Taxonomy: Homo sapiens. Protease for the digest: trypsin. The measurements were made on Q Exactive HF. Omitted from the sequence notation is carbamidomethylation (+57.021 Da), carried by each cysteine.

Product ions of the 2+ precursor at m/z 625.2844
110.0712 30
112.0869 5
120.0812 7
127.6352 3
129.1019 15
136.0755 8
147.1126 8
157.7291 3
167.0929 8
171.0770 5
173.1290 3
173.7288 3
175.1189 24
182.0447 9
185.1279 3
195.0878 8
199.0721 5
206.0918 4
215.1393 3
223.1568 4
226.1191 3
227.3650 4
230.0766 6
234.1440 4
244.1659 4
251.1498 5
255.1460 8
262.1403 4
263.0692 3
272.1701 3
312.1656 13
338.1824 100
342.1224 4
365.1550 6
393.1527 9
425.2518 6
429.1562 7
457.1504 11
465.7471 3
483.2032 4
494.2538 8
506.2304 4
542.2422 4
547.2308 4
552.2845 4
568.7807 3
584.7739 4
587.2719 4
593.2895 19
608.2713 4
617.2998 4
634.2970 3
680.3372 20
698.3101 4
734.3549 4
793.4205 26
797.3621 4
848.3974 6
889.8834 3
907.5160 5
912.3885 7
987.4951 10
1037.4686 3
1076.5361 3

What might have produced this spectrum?
DM[Oxidation]GHLQVDYR (99%)

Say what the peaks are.
110.0712 H immonium, 112.0869 R-17 immonium, 136.0755 Y immonium, 167.0929 int. GH-28, 175.1189 y1, 195.0878 int. GH, 199.0721 b2-64, 223.1568 int. HL-28, 251.1498 int. HL, 263.0692 b2, 338.1824 y2, 342.1224 int. M[Oxidation]GH, 393.1527 b4-64, 429.1562 a4, 457.1504 b4, 465.7471 y7^2, 494.2538 y8^2, 593.2895 parent-64^2, 634.2970 b6-64, 680.3372 y5, 793.4205 y6, 797.3621 b7, 912.3885 b8, 987.4951 y8